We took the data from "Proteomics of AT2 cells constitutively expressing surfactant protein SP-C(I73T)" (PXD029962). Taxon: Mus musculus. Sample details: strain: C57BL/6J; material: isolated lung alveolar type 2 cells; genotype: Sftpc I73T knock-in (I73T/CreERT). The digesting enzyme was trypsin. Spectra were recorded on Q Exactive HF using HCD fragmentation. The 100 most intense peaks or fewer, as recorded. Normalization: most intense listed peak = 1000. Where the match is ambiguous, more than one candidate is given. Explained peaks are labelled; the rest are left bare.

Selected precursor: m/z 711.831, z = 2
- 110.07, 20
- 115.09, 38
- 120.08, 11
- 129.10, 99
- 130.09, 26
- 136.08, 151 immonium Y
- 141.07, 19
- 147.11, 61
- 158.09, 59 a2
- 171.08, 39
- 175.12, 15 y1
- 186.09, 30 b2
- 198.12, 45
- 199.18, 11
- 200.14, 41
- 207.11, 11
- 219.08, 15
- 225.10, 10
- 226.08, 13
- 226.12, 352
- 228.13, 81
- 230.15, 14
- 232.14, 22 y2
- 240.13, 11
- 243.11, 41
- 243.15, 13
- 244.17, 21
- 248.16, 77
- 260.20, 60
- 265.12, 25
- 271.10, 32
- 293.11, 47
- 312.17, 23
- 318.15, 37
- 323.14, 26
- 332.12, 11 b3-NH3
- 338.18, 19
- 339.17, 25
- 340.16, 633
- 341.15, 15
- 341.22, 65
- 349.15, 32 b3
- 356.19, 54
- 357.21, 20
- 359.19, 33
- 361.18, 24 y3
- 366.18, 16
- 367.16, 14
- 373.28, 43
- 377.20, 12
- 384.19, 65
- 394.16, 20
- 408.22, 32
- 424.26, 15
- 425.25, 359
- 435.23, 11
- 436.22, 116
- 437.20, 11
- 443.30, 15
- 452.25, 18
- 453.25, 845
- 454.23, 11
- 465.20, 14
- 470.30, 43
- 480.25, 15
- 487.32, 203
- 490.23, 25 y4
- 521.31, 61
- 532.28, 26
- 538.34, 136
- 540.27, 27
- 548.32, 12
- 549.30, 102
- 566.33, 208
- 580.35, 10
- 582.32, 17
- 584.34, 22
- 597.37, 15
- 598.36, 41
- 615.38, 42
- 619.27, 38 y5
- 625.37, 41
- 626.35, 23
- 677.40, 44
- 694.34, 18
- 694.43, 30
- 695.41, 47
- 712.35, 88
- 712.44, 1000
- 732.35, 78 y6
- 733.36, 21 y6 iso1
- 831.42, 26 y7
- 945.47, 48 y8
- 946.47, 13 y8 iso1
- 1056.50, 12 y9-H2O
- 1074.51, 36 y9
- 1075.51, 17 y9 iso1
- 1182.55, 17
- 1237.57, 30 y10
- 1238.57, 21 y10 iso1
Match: NAYENVLEEEGR
Reliability: 0.90
Mods: none | Calculated mass: 1421.6423 Da | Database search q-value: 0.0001 | Organism: Mus musculus | Order taken from the database: N1-A2